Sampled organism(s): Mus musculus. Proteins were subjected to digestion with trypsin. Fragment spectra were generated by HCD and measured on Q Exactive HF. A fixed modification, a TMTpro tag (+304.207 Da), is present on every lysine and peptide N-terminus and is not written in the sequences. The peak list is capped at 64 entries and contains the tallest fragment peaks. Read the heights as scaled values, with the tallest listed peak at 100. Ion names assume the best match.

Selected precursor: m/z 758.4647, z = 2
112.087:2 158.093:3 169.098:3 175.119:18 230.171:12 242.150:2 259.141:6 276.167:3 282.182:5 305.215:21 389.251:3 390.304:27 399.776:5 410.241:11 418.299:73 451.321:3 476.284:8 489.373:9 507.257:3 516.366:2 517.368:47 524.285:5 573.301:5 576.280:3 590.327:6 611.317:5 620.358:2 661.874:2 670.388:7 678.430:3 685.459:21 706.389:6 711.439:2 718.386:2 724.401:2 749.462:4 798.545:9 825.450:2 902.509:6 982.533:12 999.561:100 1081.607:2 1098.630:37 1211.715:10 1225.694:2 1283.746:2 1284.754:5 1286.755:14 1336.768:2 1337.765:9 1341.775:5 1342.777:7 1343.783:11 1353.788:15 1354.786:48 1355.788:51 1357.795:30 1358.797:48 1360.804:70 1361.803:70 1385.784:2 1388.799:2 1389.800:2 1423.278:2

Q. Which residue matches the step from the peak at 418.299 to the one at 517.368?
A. The spacing comes out at 99.069. That corresponds to valine (V), residue mass 99.068.

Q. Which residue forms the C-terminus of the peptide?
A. R = arginine.

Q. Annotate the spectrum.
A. 175.12: y1 +R, 276.17: y2 +T, 389.25: y3 +I, 476.28: y4 +S, 590.33: y5 +N, 718.39: y6 +Q, 902.51: y8 +AL, 999.56: y9 +P, 1098.63: y10 +V, 418.30: b1 +L, 517.37: b2 +V, 685.46: b4 +PA, 798.55: b5 +L, 158.09: y1-NH3, 259.14: y2-NH3, 573.30: y5-NH3, 982.53: y9-NH3, 1081.61: y10-NH3, 390.30: a1, 489.37: a2, 749.46: precursor-H2O(2+), 169.10: internal PA, 242.15: internal LQ, 282.18: internal PAL, 410.24: internal PALQ, 524.29: internal PALQN, 611.32: internal PALQNS, 112.09: imm(R-NH3), 305.22: cleaved tag

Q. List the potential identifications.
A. LVPALQNSITR
Posterior probability: 0.99